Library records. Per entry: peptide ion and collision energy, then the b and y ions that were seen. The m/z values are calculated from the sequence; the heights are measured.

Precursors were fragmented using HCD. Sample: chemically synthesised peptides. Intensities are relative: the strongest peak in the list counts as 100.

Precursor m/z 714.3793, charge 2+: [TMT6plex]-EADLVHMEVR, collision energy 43
175.1190, 59% "y1"
274.1874, 64% "y2"
359.2128, 27% "b1"
430.2499, 11% "b2"
447.7478, 30% "b6^2+"
513.2680, 7% "b7^2+"
534.2704, 13% "y4"
545.2769, 100% "b3"
577.7893, 8% "b8^2+"
658.3609, 72% "b4"
671.3293, 18% "y5"
757.4293, 90% "b5"
770.3978, 6% "y6"
883.4818, 40% "y7"
894.4882, 13% "b6"
998.5088, 7% "y8"
1069.5459, 15% "y9"
1154.5713, 5% "b8"
1253.6398, 7% "b9"

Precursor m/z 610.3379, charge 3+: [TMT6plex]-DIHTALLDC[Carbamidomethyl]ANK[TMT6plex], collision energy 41
298.1737, 94% "b3^2+"
345.1971, 69% "b1"
348.6975, 100% "b4^2+"
376.2757, 39% "y1"
384.2161, 56% "b5^2+"
440.7581, 13% "b6^2+"
458.2812, 90% "b2"
490.3187, 53% "y2"
554.8137, 3% "b8^2+"
561.3558, 37% "y3"
595.3401, 34% "b3"
696.3878, 13% "b4"
721.3864, 31% "y4"
767.4249, 15% "b5"
836.4134, 31% "y5"
880.5090, 5% "b6"
949.4974, 11% "y6"
1062.5815, 3% "y7"

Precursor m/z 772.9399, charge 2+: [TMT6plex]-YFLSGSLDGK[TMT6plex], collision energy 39
376.2757, 12% "y1"
393.2336, 61% "b1"
433.2972, 100% "y2"
540.3019, 55% "b2"
548.3242, 16% "y3"
653.3860, 31% "b3"
661.4082, 8% "y4"
740.4180, 12% "b4"
748.4402, 9% "y5"
797.4395, 8% "b5"
805.4617, 22% "y6"
884.4716, 15% "b6"
892.4937, 36% "y7"
1005.5778, 20% "y8"
1112.5825, 26% "b8"
1152.6462, 18% "y9"

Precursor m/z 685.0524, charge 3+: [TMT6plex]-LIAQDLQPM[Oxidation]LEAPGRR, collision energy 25
175.1190, 14% "y1"
243.1508, 7% "y4^2+"
278.6693, 39% "y5^2+"
343.1906, 2% "y6^2+"
343.2543, 11% "b1"
399.7327, 2% "y7^2+"
456.3383, 8% "b2"
485.2943, 5% "y4"
521.7767, 34% "y9^2+"
527.3754, 5% "b3"
556.3314, 3% "y5"
585.8060, 3% "y10^2+"
642.3481, 100% "y11^2+"
699.8616, 2% "y12^2+"
763.8908, 2% "y13^2+"
770.4610, 73% "b5"
798.4581, 2% "y7"
799.4094, 8% "y14^2+"
855.9514, 13% "y15^2+"
883.5450, 13% "b6"
940.0191, 15% "b15^2+"
1011.6036, 34% "b7"
1042.5463, 8% "y9"
1497.8185, 7% "b11"

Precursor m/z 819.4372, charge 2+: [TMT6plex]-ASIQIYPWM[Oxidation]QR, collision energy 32
175.1190, 44% "y1"
301.2073, 70% "b1"
303.1775, 18% "y2"
367.1761, 5% "y5^2+"
388.2393, 65% "b2"
501.3234, 46% "b3"
629.3820, 100% "b4"
669.3372, 39% "y10^2+"
733.3450, 17% "y5"
742.4661, 85% "b5"
896.4083, 10% "y6"
905.5294, 79% "b6"
1002.5822, 4% "b7"
1009.4924, 5% "y7"
1137.5510, 9% "y8"
1188.6615, 8% "b8"
1337.6671, 6% "y10"

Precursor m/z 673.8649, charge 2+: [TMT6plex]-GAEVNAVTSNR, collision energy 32
175.1190, 75% "y1"
287.1917, 27% "b1"
289.1619, 10% "y2"
358.2288, 31% "b2"
376.1939, 14% "y3"
477.2416, 23% "y4"
487.2714, 87% "b3"
576.3100, 16% "y5"
586.3398, 36% "b4"
647.3471, 21% "y6"
700.3827, 55% "b5"
761.3900, 41% "y7"
771.4199, 100% "b6"
860.4584, 58% "y8"
870.4882, 100% "b7"
971.5359, 46% "b8"
989.5010, 32% "y9"
1058.5680, 14% "b9"
1060.5382, 23% "y10"
1172.6108, 43% "b10"

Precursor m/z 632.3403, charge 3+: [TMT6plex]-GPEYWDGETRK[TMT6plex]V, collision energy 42
118.0863, 1% "y1"
287.1917, 27% "b1"
316.2263, 4% "y3^2+"
366.7501, 52% "y4^2+"
384.2444, 2% "b2"
459.7821, 100% "y6^2+"
475.3441, 29% "y2"
513.2870, 56% "b3"
517.2956, 3% "y7^2+"
610.3353, 4% "y8^2+"
631.4453, 1% "y3"
676.3503, 37% "b4"
691.8669, 9% "y9^2+"
710.8384, 2% "b10^2+"
732.4929, 5% "y4"
756.3882, 2% "y10^2+"
804.9146, 8% "y11^2+"
862.4297, 8% "b5"
918.5570, 9% "y6"
977.4566, 28% "b6"
1033.5840, 5% "y7"
1163.5206, 4% "b8"
1219.6632, 5% "y8"
1382.7266, 3% "y9"